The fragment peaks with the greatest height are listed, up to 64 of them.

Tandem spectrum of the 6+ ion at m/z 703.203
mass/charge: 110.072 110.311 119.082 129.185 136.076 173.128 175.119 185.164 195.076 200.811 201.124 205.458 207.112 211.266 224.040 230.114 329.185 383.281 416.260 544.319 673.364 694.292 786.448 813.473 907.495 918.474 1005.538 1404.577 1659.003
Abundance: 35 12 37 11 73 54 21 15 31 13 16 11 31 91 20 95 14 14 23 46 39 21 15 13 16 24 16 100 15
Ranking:
* TQVTVEYDENNKPVRIDAIVISTQHHPEITLEQIQR, tentative, 60%
Neutral mass: 4213.174 Da
Peaks accounted for:
110.072  imm. H
136.076  imm. Y
175.119  y1
230.114  b2
329.185  b3
416.260  y3
544.319  y4
673.364  y5
786.448  y6

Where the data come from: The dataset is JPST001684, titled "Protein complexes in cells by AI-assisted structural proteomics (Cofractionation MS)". Sampled organism(s): Bacillus subtilis subsp. subtilis str. 168. Experimental condition: strain: 168. Cleaved with trypsin. Spectrometer: Q Exactive.